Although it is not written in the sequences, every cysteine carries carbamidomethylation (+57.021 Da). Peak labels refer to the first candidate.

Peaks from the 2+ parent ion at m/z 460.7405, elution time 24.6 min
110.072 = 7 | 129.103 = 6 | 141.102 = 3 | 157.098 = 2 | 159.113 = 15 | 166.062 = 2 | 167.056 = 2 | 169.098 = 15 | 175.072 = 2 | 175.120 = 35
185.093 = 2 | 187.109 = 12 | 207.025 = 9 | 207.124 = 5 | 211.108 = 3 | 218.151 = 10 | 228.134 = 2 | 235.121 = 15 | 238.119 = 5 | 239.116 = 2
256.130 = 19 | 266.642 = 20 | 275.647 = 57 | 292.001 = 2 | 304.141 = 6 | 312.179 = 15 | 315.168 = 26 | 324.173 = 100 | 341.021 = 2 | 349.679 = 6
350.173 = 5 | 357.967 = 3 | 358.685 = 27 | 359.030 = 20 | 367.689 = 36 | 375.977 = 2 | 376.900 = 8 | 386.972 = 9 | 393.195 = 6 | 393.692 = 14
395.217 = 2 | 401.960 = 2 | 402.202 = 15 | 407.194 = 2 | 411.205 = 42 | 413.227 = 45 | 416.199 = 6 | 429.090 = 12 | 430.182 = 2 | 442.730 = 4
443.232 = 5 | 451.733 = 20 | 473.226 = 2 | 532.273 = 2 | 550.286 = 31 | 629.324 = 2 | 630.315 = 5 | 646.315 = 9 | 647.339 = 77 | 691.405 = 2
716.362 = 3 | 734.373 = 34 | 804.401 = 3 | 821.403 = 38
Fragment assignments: 175.120: y1, 312.179: y2, 413.227: y3, 550.286: y4, 275.647: y4^2, 647.339: y5, 324.173: y5^2, 734.373: y6, 367.689: y6^2, 821.403: y7, 411.205: y7^2, 187.109: b2, 395.217: y3-18, 532.273: y4-18, 266.642: y4-18^2, 629.324: y5-18, 630.315: y5-17, 315.168: y5-18^2, 716.362: y6-18, 358.685: y6-18^2, 402.202: y7-18^2, 169.098: b2-18, 256.130: b3-18, 159.113: a2, 451.733: precursor-18^2, 157.098: SP-28 internal, 175.072: SS internal, 185.093: SP internal, 207.124: PH-28 internal, 235.121: PH internal, 239.116: HT internal, 473.226: PHTH internal, 110.072: immonium H
Top hit: VSSPHTHR
Estimated probability: 99%
Other possibilities: nothing close
Modifications: none; Error: +4.4 ppm; Order not shown by the fragments: none

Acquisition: The sample comes from Homo sapiens. Precursors were fragmented using HCD.